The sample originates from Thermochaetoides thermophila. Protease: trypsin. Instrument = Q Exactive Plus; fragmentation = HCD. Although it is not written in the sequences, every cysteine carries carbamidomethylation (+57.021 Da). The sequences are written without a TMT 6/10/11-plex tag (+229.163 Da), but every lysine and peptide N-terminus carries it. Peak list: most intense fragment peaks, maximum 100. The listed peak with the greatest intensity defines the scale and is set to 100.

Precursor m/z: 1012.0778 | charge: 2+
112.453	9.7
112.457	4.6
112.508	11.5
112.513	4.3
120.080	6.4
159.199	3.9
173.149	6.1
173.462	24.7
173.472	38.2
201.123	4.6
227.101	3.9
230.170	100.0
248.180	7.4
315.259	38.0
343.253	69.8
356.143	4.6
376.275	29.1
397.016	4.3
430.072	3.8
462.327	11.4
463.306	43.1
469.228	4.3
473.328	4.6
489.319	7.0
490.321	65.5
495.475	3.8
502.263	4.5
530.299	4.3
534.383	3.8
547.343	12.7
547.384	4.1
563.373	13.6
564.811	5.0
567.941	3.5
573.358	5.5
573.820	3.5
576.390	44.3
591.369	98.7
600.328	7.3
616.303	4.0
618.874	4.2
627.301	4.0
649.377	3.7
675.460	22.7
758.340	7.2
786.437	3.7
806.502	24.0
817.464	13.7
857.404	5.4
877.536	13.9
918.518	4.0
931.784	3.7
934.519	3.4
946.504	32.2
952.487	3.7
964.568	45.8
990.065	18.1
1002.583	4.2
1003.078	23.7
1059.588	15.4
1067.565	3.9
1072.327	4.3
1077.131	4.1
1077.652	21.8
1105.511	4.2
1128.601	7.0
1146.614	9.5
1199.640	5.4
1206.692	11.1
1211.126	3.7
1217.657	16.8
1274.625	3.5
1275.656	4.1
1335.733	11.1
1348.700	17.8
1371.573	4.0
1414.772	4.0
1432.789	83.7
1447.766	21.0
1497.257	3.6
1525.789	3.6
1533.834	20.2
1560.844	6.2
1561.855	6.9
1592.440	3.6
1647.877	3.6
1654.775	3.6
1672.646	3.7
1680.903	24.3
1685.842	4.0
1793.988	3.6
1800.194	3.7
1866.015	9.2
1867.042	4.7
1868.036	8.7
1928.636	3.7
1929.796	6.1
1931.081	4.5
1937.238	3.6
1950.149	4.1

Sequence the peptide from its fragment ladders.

For precursor m/z 1012.0778 and charge 2+: neutral mass 2022.141 Da.

We read the y series from the C-terminus, starting from water plus a proton (19.018):
y1 376.275: +357.257 = K(+229.16)
y2 463.306: +87.031 = S
y3 576.390: +113.084 = L/I
y4 675.460: +99.070 = V
y5 806.502: +131.042 = M
y6 877.536: +71.034 = A
y7 964.568: +87.032 = S
y8 1077.652: +113.084 = L/I
y9 1206.692: +129.040 = E
y10 1335.733: +129.041 = E
y11 1432.789: +97.056 = P
y12 1533.834: +101.045 = T
y13 1680.903: +147.069 = F
Taking the last y ion from MH+ leaves 342.25 = L/I with the terminal +229.16

b-ion series, N-terminus onward, starting at 1.007 (a proton):
b1 343.253: +342.246 = L/I with the terminal +229.16
b2 490.321: +147.068 = F
b3 591.369: +101.048 = T
b5 817.464: +226.095 = maybe E + P; order not shown
b6 946.504: +129.040 = E
b7 1059.588: +113.084 = L/I
b8 1146.614: +87.026 = S
b9 1217.657: +71.043 = A
b10 1348.700: +131.043 = M
b11 1447.766: +99.066 = V
b12 1560.844: +113.078 = L/I
b13 1647.877: +87.033 = S
Between the last b ion and the whole peptide (MH+ - H2O): 357.26 = K(+229.16)

The matched peptide reads IFTPEEISAMVLSK and has a calculated mass of 2022.148 Da. The mass differences alone cannot distinguish L from I.

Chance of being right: 99%
Peak assignments: {"whole tag": 230.170, "b3": 591.369, "y11": 1432.789, "b1": 343.253, "b2": 490.321, "y7": 964.568, "y3": 576.390, "y2": 463.306, "a1": 315.259, "b6": 946.504, "y1": 376.275, "y13": 1680.903, "y5": 806.502, "precursor-H2O++": 1003.078, "y4": 675.460, "y8": 1077.652, "b11": 1447.766, "y12": 1533.834, "b10": 1348.700, "b9": 1217.657, "b7": 1059.588, "y6": 877.536, "b5": 817.464, "a3": 563.373, "a2": 462.327, "y10": 1335.733, "y9": 1206.692, "b8": 1146.614, "b8-H2O": 1128.601, "b12 M+1": 1561.855, "imm F": 120.080, "b12": 1560.844, "b3-H2O": 573.358, "b9-H2O": 1199.640, "internal IS": 201.123, "internal PEE": 356.143, "internal PEEI": 469.228, "internal PEEISA": 627.301, "y11-H2O": 1414.772, "internal PE": 227.101, "b13": 1647.877}